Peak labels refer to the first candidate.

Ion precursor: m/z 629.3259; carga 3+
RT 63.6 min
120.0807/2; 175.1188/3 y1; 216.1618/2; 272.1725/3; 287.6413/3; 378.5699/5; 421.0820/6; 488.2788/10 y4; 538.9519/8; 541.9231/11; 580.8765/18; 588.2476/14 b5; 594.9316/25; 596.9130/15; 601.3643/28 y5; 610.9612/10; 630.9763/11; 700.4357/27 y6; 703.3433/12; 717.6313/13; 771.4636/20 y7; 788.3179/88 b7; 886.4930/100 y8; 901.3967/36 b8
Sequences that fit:
1. HYTEGAELVDAVLDVVR - 0.99
Modified residues: none; Calculated mass: 1884.9581 Da; Precursor mass error: -1.2 ppm; Share of listed intensity explained: 69%; Cleavages seen: 9 of 16; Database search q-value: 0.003; Source protein: Tubulin beta-4A chain (TUBB4A, Q3ZBU7); Species: Bos taurus; Observed mass: 1884.956 Da; Specificity: one end was not made by the enzyme; Stretches of unproven order: H1-G5, A6-E7, D14-V16

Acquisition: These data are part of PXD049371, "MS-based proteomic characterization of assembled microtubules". Source organism: Bos taurus. Microtubules pelleted, depolymerized, seeds removed; supernatant or tubulin stacked in NuPAGE gel, in-gel trypsin digestion; nanoLC C18 60 min gradient, Q Exactive HF MS/MS. Recorded for this sample: material: assembled microtubules from brain tubulin; treatment: assembly with GDP-tubulin. Enzyme: trypsin. MS used: Q Exactive HF.